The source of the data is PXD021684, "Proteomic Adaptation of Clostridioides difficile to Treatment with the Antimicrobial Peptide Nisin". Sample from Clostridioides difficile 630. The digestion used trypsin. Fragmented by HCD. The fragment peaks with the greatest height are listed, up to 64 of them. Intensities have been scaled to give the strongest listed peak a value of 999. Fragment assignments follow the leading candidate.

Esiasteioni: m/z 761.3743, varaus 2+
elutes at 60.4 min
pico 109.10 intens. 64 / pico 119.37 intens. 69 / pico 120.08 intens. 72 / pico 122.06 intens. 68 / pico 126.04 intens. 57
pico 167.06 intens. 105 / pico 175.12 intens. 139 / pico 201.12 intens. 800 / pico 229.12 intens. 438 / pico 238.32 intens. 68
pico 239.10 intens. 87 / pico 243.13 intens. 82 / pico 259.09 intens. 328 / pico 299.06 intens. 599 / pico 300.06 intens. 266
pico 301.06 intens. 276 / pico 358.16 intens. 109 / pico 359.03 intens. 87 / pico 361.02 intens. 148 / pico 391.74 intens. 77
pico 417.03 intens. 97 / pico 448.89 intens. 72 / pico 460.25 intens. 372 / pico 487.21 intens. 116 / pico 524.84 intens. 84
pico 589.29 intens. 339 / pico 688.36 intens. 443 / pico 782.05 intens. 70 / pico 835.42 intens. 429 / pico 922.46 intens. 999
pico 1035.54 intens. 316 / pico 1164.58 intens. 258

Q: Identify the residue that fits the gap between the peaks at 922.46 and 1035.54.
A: The interval measures 113.08 and matches leucine or isoleucine (L/I), residue mass 113.08.

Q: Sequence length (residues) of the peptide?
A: Number of residues: 13.

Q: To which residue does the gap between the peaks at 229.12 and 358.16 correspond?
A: Measured gap 129.04 versus residue mass 129.04: a match to glutamate (E).

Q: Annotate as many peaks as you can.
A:
175.12,y1
460.25,y4
589.29,y5
688.36,y6
835.42,y7
922.46,y8
1035.54,y9
1164.58,y10
229.12,b2
358.16,b3
487.21,b4
201.12,a2
243.13,internal LE
259.09,internal EE
120.08,Imm-F

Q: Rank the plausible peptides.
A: DLEELSFVEGVER
Est. probability: 99%

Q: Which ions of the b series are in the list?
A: b2, b3 and b4.

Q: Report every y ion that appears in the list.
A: y1, y4, y5, y6, y7, y8, y9 and y10.